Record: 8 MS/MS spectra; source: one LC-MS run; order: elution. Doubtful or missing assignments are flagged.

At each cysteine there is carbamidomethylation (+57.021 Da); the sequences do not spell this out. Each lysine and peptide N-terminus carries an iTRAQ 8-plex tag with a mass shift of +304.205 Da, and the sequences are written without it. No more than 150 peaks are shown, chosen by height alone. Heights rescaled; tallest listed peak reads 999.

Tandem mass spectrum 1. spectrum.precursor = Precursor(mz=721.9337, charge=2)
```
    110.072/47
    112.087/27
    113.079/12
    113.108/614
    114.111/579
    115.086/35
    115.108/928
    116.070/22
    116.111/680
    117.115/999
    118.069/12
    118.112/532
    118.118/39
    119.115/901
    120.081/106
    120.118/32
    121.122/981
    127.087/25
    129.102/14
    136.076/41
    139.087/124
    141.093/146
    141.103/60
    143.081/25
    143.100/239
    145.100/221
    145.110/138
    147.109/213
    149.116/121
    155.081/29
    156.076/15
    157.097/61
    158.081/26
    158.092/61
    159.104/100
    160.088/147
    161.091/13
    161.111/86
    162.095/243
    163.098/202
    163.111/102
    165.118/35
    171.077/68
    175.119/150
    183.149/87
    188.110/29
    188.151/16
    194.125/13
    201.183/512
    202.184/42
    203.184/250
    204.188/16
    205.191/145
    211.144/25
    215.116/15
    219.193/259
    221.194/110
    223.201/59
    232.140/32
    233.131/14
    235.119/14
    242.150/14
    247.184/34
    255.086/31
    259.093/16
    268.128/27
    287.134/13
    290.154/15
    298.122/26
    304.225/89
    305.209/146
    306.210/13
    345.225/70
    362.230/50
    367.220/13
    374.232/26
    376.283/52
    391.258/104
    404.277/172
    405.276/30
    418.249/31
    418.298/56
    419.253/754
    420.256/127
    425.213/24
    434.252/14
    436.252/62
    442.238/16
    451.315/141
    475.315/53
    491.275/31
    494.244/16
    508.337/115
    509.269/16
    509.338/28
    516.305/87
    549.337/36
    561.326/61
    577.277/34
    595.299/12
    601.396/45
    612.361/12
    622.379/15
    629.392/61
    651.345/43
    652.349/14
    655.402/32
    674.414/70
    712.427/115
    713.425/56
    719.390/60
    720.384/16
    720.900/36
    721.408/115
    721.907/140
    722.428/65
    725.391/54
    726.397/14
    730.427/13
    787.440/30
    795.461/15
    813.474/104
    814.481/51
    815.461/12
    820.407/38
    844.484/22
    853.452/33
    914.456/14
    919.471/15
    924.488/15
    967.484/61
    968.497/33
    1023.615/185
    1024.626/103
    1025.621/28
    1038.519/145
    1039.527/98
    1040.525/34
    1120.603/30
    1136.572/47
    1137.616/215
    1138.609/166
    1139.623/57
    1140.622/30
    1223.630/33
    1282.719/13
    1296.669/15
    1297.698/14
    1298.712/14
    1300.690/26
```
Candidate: NPITGFGK at M+1
Reliability: firm, 99%
Modified residues: only the fixed ones
Peak assignments: y1 = 451.315, y2 = 508.337, y3 = 655.402, y4 = 712.427, y5 = 813.474, y7 = 1023.615, b1 = 419.253, b2 = 516.305, b3 = 629.392, b4 = 730.427, y5-H2O = 795.461, b3-NH3 = 612.361, a1 = 391.258, a3 = 601.396, whole tag = 305.209, reporter = 113.108, reporter = 114.111, reporter = 115.108, reporter = 116.111, reporter = 117.115, reporter = 118.112, reporter = 118.118, reporter = 119.115, reporter = 120.118, reporter = 121.122, whole tag M+1 = 306.210, b1 M+1 = 420.256, y2 M+1 = 509.338, y4 M+1 = 713.425, y5 M+1 = 814.481, y7 M+1 = 1024.626, y7 M+2 = 1025.621

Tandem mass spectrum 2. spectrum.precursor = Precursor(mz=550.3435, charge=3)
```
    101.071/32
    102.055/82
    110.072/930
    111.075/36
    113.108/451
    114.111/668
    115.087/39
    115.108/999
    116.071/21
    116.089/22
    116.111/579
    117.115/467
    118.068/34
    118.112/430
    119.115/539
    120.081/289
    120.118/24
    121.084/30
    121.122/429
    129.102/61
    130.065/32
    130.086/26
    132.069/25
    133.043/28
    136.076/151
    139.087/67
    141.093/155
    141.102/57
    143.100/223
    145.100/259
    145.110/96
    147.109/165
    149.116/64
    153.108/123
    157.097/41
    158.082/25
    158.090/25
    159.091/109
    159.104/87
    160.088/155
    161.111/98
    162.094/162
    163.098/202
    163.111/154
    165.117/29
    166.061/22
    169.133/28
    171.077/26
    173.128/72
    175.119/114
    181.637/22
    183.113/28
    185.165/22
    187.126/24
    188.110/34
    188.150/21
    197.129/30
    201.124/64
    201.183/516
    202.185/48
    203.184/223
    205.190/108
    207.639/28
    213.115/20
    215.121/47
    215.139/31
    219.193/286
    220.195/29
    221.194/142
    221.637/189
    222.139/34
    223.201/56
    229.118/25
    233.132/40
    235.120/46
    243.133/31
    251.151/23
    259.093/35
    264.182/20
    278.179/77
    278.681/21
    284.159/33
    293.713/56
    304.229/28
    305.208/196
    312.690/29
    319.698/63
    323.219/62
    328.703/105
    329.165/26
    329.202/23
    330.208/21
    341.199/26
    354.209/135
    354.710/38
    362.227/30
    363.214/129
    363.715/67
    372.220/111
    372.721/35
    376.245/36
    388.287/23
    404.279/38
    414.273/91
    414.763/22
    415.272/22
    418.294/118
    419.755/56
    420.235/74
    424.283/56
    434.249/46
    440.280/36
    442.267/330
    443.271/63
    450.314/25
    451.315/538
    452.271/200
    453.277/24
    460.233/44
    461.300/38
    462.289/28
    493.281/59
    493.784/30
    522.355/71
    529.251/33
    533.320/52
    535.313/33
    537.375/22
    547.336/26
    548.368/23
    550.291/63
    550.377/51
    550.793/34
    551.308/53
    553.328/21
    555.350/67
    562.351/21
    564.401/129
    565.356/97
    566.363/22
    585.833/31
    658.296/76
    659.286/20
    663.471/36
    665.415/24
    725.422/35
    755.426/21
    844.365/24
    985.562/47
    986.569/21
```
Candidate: HITSLEVIK at M+1
Reliability: firm, 98%
Modified residues: only the fixed ones
Peak assignments: y1 = 451.315, y2 = 564.401, y3 = 663.471, y7^2 = 547.336, b1 = 442.267, b1^2 = 221.637, b2 = 555.350, b2^2 = 278.179, b3^2 = 328.703, b4^2 = 372.220, b6 = 985.562, b6^2 = 493.281, b3-H2O^2 = 319.698, b4-H2O = 725.422, b4-H2O^2 = 363.214, b5-H2O^2 = 419.755, a1 = 414.273, imm. E = 102.055, imm. H = 110.072, whole tag = 305.208, reporter = 113.108, reporter = 114.111, reporter = 115.108, reporter = 116.111, reporter = 117.115, reporter = 118.112, reporter = 119.115, reporter = 120.118, reporter = 121.122, imm. H M+1 = 111.075, b1^2 M+1 = 222.139, b2^2 M+1 = 278.681, b3^2 M+1 = 329.202, b4-H2O^2 M+1 = 363.715, b4^2 M+1 = 372.721, a1 M+1 = 415.272, b1 M+1 = 443.271, b6^2 M+1 = 493.784, b6 M+1 = 986.569

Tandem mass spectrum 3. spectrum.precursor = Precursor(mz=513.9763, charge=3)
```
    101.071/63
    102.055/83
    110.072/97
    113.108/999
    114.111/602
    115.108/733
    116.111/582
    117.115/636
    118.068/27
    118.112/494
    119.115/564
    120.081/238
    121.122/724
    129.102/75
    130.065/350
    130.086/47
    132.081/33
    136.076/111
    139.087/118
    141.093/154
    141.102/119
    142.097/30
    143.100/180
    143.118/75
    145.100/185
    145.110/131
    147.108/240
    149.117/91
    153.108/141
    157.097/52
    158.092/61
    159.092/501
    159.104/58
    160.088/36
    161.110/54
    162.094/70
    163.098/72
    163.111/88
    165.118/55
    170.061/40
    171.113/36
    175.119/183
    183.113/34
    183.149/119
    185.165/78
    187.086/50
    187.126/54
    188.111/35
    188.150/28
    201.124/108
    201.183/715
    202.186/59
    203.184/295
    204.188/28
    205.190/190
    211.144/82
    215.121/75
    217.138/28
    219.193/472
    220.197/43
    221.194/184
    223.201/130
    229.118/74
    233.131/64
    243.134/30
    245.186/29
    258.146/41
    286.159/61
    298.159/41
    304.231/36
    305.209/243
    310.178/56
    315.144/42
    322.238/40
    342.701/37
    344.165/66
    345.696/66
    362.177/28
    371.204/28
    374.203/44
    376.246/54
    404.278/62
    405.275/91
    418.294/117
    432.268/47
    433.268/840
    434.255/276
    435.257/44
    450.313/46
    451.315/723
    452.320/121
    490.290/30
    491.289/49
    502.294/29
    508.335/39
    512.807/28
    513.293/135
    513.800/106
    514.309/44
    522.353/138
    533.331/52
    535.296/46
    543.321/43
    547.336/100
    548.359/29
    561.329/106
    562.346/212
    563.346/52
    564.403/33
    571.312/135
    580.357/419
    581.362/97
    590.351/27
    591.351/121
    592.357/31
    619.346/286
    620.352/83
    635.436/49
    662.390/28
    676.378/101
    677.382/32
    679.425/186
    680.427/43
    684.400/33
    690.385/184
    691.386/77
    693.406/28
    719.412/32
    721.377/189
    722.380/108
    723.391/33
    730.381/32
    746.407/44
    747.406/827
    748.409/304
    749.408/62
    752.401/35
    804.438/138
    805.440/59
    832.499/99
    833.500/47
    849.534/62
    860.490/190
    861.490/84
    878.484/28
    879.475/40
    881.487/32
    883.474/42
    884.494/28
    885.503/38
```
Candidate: QWAGLVEK at M+1
Reliability: firm, 99%
Modified residues: only the fixed ones
Organism: Homo sapiens
Peak assignments: y1 = 451.315, y2 = 580.357, y3 = 679.425, y5 = 849.534, b1 = 433.268, b2 = 619.346, b3 = 690.385, b4 = 747.406, b5 = 860.490, y2-H2O = 562.346, y5-NH3 = 832.499, b4-NH3 = 730.381, a1 = 405.275, a2 = 591.351, a3 = 662.390, a4 = 719.412, int(WAG) = 315.144, imm. Q = 101.071, imm. E = 102.055, imm. W = 159.092, whole tag = 305.209, reporter = 113.108, reporter = 114.111, reporter = 115.108, reporter = 116.111, reporter = 117.115, reporter = 118.112, reporter = 119.115, reporter = 121.122, y1 M+1 = 452.320, y2-H2O M+1 = 563.346, y2 M+1 = 581.362, a2 M+1 = 592.357, b2 M+1 = 620.352, y3 M+1 = 680.427, b3 M+1 = 691.386, b4 M+1 = 748.409, b4 M+2 = 749.408, y5-NH3 M+1 = 833.500, b5 M+1 = 861.490

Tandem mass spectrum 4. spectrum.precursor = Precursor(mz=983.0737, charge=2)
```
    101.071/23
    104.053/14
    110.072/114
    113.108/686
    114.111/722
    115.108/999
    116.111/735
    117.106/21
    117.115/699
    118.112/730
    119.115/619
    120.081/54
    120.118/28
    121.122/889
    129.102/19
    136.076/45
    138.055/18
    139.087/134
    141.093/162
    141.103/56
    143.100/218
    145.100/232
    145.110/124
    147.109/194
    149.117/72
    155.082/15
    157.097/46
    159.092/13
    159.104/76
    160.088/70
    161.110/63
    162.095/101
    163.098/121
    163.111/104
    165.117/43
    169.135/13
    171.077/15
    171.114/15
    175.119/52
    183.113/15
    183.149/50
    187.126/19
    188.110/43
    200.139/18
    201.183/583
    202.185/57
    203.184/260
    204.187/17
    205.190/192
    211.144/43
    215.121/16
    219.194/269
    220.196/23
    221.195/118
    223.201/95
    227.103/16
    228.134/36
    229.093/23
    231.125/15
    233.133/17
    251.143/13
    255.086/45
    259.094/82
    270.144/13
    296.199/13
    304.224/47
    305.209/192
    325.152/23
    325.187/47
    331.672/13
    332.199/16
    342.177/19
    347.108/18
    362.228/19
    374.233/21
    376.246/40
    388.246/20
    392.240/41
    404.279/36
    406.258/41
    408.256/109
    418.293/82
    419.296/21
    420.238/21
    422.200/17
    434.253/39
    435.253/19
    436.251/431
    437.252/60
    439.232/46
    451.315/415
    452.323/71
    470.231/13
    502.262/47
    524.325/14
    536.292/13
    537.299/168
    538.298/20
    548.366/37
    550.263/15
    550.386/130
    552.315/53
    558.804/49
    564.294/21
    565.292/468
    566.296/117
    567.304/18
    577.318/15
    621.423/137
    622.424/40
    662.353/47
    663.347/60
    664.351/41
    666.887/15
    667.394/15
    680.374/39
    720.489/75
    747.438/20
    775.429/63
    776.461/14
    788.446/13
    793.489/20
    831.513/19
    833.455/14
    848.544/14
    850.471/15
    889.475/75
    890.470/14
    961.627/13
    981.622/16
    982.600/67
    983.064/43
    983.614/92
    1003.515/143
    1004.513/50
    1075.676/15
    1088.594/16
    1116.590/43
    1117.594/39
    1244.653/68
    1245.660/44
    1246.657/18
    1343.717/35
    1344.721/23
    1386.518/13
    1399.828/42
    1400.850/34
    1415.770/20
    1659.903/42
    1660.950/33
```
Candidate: MEPLNNLQVAVK at M+1
Reliability: firm, 99%
Modified residues: only the fixed ones
Peak assignments: y1 = 451.315, y2 = 550.386, y3 = 621.423, y4 = 720.489, y5 = 848.544, y6 = 961.627, y7 = 1075.676, y10 = 1399.828, b1 = 436.251, b2 = 565.292, b3 = 662.353, b4 = 775.429, b5 = 889.475, b6 = 1003.515, b7 = 1116.590, b8 = 1244.653, b9 = 1343.717, y5-NH3 = 831.513, a1 = 408.256, a2 = 537.299, a4 = 747.438, int(PLN) = 325.187, int(LNN) = 342.177, int(NNLQ) = 470.231, int(PLNNL) = 552.315, int(PLNNLQ) = 680.374, imm. Q = 101.071, imm. M = 104.053, whole tag = 305.209, reporter = 113.108, reporter = 114.111, reporter = 115.108, reporter = 116.111, reporter = 117.106, reporter = 117.115, reporter = 118.112, reporter = 119.115, reporter = 120.118, reporter = 121.122, b1 M+1 = 437.252, a2 M+1 = 538.298, b2 M+1 = 566.296, b2 M+2 = 567.304, y3 M+1 = 622.424, b5 M+1 = 890.470, b6 M+1 = 1004.513, b7 M+1 = 1117.594, b8 M+1 = 1245.660, b8 M+2 = 1246.657, b9 M+1 = 1344.721

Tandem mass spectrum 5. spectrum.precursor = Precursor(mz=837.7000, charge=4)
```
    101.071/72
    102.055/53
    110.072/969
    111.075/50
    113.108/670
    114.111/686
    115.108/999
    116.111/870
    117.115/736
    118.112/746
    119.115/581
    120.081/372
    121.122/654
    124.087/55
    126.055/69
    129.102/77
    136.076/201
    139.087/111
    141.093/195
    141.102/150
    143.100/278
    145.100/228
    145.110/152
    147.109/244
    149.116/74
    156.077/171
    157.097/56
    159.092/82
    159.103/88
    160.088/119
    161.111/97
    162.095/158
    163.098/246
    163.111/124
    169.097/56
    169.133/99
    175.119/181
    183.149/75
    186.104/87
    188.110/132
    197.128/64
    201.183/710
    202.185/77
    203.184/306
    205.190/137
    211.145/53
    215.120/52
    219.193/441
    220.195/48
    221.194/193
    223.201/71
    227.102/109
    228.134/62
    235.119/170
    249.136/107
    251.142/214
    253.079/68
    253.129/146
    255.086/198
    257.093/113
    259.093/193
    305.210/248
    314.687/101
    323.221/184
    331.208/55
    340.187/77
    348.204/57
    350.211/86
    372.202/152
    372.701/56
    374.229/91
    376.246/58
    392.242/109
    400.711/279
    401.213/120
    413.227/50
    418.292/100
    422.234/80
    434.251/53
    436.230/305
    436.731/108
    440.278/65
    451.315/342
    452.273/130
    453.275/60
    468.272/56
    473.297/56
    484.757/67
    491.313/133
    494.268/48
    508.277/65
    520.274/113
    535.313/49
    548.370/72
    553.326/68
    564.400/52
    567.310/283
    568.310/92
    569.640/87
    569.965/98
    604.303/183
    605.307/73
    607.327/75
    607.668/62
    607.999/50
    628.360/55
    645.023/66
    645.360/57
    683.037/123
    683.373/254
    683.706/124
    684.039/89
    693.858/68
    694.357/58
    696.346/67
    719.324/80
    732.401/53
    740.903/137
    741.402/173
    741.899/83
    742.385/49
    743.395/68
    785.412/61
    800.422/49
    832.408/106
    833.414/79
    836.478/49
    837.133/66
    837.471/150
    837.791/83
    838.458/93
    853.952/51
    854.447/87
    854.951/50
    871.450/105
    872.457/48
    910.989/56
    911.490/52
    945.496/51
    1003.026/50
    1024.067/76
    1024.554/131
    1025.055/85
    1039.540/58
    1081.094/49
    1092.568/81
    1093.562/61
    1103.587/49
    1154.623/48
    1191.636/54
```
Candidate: SVHN(+0.98)GAPAPVSGEKDVVFLLDGSEGVR at M+2
Reliability: good, 90%
Modified residues: deamidation on N4
Organism: Homo sapiens
Peak assignments: y1 = 175.119, y3 = 331.208, y6 = 604.303, y7 = 719.324, y8 = 832.408, y9 = 945.496, y10 = 1092.568, y11 = 1191.636, b1 = 392.242, b2 = 491.313, b3 = 628.360, b3^2 = 314.687, b4 = 743.395, b4^2 = 372.202, b5 = 800.422, b5^2 = 400.711, b6 = 871.450, b6^2 = 436.230, b7^2 = 484.757, b8 = 1039.540, b8^2 = 520.274, y14-NH3^2 = 910.989, b2-H2O = 473.297, imm. E = 102.055, imm. H = 110.072, whole tag = 305.210, reporter = 113.108, reporter = 114.111, reporter = 115.108, reporter = 116.111, reporter = 117.115, reporter = 118.112, reporter = 119.115, reporter = 121.122, imm. H M+1 = 111.075, b4^2 M+1 = 372.701, b5^2 M+1 = 401.213, b6^2 M+1 = 436.731, y6 M+1 = 605.307, y8 M+1 = 833.414, b6 M+1 = 872.457, y14-NH3^2 M+1 = 911.490, y10 M+1 = 1093.562

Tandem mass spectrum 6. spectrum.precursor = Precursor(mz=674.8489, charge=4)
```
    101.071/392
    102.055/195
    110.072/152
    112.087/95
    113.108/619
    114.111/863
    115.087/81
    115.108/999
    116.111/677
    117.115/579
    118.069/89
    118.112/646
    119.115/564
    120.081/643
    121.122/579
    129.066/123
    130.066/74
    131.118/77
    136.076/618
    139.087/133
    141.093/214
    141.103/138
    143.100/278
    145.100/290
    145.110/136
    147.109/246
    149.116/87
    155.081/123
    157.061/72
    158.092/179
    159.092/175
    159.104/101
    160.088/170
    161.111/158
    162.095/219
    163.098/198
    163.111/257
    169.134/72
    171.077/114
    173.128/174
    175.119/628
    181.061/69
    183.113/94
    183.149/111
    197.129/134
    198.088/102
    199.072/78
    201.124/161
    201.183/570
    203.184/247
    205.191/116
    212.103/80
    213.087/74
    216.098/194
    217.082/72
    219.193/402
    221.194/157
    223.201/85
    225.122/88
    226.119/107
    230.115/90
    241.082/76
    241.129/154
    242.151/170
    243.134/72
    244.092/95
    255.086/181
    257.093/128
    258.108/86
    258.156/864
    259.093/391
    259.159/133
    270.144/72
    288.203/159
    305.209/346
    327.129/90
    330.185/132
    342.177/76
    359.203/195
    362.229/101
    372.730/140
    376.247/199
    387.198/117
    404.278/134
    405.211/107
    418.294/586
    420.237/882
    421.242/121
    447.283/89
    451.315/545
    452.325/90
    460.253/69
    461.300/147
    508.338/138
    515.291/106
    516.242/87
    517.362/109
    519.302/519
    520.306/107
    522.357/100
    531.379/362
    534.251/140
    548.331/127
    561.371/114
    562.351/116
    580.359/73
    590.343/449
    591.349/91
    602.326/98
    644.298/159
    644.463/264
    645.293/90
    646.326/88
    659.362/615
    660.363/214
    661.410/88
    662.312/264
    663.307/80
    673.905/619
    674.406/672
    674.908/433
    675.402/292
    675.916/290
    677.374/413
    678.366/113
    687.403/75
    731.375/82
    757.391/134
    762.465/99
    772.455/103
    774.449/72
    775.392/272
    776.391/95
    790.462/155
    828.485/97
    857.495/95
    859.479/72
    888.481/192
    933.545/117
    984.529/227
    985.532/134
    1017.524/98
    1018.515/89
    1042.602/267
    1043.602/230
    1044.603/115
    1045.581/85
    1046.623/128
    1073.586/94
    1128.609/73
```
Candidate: DVASLSSQLQDTQELLQEETR at M+2
Reliability: good, 95%
Modified residues: only the fixed ones
Organism: Homo sapiens
Peak assignments: y1 = 175.119, y3 = 405.211, y4 = 534.251, y5 = 662.312, y6 = 775.392, y7 = 888.481, y8 = 1017.524, b1 = 420.237, b2 = 519.302, b3 = 590.343, b4 = 677.374, b5 = 790.462, y1-NH3 = 158.092, y2-H2O = 258.156, y3-H2O = 387.198, y4-H2O = 516.242, y5-H2O = 644.298, y5-NH3 = 645.293, y6-H2O = 757.391, b4-H2O = 659.362, b5-H2O = 772.455, b6-H2O = 859.479, a3 = 562.351, a5 = 762.465, imm. Q = 101.071, imm. E = 102.055, imm. R-NH3 = 112.087, reporter = 113.108, reporter = 114.111, reporter = 115.108, reporter = 116.111, reporter = 117.115, reporter = 118.112, reporter = 119.115, reporter = 121.122, y2-H2O M+1 = 259.159, b1 M+1 = 421.242, b2 M+1 = 520.306, b3 M+1 = 591.349, b4-H2O M+1 = 660.363, y6 M+1 = 776.391

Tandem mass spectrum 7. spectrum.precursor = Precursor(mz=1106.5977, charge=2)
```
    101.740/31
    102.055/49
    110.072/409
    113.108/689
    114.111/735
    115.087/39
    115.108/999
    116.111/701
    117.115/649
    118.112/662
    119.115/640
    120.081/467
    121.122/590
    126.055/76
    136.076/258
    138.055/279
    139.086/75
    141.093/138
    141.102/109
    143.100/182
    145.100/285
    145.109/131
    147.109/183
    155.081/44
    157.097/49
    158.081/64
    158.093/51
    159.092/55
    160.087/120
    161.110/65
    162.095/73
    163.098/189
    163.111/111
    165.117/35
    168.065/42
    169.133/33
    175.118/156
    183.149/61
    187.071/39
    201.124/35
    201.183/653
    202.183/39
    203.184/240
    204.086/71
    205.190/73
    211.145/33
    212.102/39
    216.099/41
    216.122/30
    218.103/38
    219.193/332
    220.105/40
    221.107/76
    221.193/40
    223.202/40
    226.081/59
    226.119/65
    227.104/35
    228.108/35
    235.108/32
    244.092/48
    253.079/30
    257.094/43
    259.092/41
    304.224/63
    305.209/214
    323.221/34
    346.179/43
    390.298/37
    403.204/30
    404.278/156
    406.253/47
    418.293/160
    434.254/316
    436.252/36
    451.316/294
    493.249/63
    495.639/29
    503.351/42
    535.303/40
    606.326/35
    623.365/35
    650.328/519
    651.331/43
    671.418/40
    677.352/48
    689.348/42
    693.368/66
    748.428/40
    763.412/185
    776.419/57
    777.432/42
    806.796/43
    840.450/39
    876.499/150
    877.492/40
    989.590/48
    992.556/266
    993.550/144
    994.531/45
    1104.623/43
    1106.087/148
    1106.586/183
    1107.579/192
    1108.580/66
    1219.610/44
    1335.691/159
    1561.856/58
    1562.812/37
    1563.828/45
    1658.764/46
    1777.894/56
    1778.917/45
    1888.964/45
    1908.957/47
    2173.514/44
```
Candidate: ETDLLLDDSLVSIFGNR at M+1
Reliability: firm, 99%
Modified residues: only the fixed ones
Organism: Homo sapiens
Peak assignments: y1 = 175.118, y3 = 346.179, y4 = 493.249, y5 = 606.326, y6 = 693.368, y9 = 992.556, y12 = 1335.691, y14 = 1561.856, b1 = 434.254, b2 = 535.303, b3 = 650.328, b4 = 763.412, b5 = 876.499, b6 = 989.590, b7 = 1104.623, y1-NH3 = 158.093, a1 = 406.253, precursor^2 = 1106.087, imm. E = 102.055, reporter = 113.108, reporter = 114.111, reporter = 115.108, reporter = 116.111, reporter = 117.115, reporter = 118.112, reporter = 119.115, reporter = 121.122, b3 M+1 = 651.331, precursor^2 M+1 = 1106.586

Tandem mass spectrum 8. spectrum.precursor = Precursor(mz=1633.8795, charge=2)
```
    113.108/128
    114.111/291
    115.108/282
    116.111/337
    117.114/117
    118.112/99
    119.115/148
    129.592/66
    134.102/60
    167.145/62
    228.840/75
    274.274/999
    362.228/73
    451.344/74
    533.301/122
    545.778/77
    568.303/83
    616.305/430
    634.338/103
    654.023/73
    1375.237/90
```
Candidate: GGNTLTGLALNYIFENSFKPEAGSR at M+2
Reliability: tentative, 55%
Peak assignments: y6 = 616.305, b1 = 362.228, b3 = 533.301, b4 = 634.338, reporter = 113.108, reporter = 114.111, reporter = 115.108, reporter = 116.111, reporter = 117.114, reporter = 118.112, reporter = 119.115

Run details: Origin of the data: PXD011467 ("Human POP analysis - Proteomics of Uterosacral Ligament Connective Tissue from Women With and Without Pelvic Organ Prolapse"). The material is from Homo sapiens. Experimental condition: material: uterosacral ligament connective tissue. Protein digestion was performed with trypsin. Instrument used: Q Exactive.